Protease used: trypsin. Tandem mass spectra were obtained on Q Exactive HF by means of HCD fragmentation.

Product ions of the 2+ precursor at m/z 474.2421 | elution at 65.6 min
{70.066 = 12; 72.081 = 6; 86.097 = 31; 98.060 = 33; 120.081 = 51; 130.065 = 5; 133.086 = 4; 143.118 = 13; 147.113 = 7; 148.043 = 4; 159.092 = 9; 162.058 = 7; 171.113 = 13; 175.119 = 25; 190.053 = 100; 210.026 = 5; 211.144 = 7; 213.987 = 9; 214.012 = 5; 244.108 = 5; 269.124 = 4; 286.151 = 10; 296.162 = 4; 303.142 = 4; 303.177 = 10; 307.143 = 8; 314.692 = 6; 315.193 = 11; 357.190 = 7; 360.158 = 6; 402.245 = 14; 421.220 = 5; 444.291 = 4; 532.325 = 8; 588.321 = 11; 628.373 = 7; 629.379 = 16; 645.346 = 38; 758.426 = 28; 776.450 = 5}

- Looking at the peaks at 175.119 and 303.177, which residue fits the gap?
  The gap comes to 128.058. The residue that fits is glutamine (Q), residue mass 128.059.

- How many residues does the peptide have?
  Residues: 7.

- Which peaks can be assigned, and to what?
  175.119 -> y1 +R; 303.177 -> y2 +Q; 402.245 -> y3 +V; 588.321 -> y4 +W; 645.346 -> y5 +G; 758.426 -> y6 +L; 190.053 -> b1 +(+42.01)-M(+15.99); 360.158 -> b3 +LG; 286.151 -> y2-NH3; 296.162 -> b3-CH4SO; 162.058 -> a1; 143.118 -> internal-LG-CO; 171.113 -> internal-LG; 244.108 -> internal-GW; 357.190 -> internal-LGW; 72.081 -> imm. V; 86.097 -> imm. L/I; 159.092 -> imm. W

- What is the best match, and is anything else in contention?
  (+42.01)-M(+15.99)LGWVQR
Conf.: 99%
Also possible: -

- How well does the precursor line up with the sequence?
  The mass error is +0.2 ppm, as the calculated m/z is 474.2420.